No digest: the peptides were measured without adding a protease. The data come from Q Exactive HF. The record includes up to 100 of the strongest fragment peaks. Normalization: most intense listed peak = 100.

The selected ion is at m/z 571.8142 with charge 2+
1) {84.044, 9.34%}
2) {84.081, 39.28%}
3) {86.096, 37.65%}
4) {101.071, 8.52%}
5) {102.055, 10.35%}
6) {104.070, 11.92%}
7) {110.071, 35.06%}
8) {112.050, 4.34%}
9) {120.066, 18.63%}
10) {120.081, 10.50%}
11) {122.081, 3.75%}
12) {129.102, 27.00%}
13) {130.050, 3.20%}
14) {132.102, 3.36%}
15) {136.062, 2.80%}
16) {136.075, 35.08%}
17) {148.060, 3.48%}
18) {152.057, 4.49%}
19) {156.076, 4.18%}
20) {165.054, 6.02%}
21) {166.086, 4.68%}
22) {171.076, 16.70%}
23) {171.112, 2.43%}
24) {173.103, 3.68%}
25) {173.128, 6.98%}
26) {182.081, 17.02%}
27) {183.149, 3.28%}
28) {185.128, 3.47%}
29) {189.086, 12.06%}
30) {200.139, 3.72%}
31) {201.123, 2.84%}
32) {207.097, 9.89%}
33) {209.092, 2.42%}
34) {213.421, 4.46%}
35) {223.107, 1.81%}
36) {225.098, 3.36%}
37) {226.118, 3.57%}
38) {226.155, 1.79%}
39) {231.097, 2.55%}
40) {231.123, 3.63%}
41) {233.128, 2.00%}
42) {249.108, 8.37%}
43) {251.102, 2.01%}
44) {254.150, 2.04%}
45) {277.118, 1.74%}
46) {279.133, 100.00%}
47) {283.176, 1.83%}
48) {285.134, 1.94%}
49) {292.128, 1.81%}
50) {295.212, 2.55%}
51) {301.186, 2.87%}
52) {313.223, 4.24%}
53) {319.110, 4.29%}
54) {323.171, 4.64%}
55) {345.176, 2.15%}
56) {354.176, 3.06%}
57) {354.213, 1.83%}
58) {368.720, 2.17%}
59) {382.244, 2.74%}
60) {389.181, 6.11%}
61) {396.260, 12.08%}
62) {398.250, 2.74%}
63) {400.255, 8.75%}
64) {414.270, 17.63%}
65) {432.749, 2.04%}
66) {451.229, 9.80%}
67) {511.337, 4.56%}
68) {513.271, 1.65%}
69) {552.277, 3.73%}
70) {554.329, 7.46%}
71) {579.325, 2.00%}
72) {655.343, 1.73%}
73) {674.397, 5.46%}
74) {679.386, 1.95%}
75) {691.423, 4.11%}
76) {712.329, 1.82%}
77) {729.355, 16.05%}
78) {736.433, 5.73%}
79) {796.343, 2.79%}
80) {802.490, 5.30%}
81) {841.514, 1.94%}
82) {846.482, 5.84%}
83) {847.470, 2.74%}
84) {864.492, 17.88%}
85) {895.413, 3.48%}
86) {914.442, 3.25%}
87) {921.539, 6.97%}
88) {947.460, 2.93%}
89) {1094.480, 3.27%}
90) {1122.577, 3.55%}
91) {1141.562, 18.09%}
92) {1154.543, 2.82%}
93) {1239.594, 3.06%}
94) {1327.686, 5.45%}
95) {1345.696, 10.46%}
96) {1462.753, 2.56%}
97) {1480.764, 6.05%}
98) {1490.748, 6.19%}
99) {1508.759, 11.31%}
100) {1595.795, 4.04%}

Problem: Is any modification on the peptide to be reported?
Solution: No reportable modification.

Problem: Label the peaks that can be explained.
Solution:
Imm-Q-NH3	84.044
Imm-K-NH3	84.081
Imm-L/I	86.096
Imm-Q	101.071
Imm-Y	136.075
y1	182.081
b2	200.139
y2	279.133
b3-H2O	295.212
b3	313.223
internal PPQ	323.171
internal PQQ	354.176
b7(2+)	368.720
y3-H2O	389.181
b4-H2O	396.260
b4	414.270
b8(2+)	432.749
internal PPQQ	451.229
y6-NH3	712.329
y6	729.355
b7	736.433
b8-H2O	846.482
b8-NH3	847.470
b8	864.492

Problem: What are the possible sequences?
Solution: KAITPPQQPY
P(correct): 0.99

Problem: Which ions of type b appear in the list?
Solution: b2, b3, b4, b7 and b8.